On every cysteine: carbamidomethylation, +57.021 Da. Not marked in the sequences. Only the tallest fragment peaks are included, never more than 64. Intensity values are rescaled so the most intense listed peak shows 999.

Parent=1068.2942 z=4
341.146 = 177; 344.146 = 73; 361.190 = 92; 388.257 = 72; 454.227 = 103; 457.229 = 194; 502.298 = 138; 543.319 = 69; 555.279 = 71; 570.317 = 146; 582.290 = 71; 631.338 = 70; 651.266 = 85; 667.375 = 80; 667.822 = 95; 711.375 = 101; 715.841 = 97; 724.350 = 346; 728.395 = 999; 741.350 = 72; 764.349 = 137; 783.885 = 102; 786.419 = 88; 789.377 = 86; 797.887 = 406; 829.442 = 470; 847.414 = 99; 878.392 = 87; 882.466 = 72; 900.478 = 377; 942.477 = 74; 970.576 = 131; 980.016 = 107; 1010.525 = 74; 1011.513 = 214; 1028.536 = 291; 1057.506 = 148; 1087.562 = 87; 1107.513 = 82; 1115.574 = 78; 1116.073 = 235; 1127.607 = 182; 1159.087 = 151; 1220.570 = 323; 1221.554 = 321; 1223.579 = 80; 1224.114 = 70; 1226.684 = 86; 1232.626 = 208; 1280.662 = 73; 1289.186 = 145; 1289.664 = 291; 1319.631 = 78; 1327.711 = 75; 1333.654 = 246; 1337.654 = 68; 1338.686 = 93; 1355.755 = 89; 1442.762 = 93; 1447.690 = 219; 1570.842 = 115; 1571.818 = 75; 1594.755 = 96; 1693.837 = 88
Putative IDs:
- ILDDIKEDDYLNFVLFSGDVTTWKDSLVQATPENIQK, 0.99
Modified residues: none
Chemical formula: C193H297N45O64
Precursor error: +2.5 ppm
Bonds covered: 24 of 36
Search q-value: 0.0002
Stretches of unproven order: I1-D4, K6-D8, G18-V20, T21-W23, S26-L27, I35-K37
Identified fragments: 341.146 (internal PEN), 344.146 (internal LDD), 361.190 (internal NFV), 388.257 (y3), 454.227 (internal PENI), 457.229 (b4), 502.298 (y4), 570.317 (b5), 582.290 (internal PENIQ), 631.338 (y5), 711.375 (y6-NH3), 715.841 (b12-NH3++), 724.350 (b12++), 728.395 (y6), 789.377 (b13-NH3++), 797.887 (b13++), 829.442 (y7), 847.414 (b14++), 882.466 (y8-H2O), 900.478 (y8), 942.477 (b8), 980.016 (y17++), 1010.525 (y9-H2O), 1011.513 (y9-NH3), 1028.536 (y9), 1057.506 (b9), 1115.574 (y20++), 1127.607 (y10), 1159.087 (y21++), 1220.570 (b10), 1224.114 (y22-NH3++), 1232.626 (y22++), 1280.662 (y23-NH3++), 1327.711 (y12), 1333.654 (b11), 1338.686 (y24++), 1442.762 (y13), 1447.690 (b12), 1570.842 (y14), 1594.755 (b13), 1693.837 (b14)

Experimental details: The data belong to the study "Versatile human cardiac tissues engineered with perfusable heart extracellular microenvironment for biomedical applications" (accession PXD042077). Species of origin: Sus scrofa domesticus. The peptides result from digestion with trypsin. The fragmentation method was HCD, and the measurements were made on Q Exactive HF.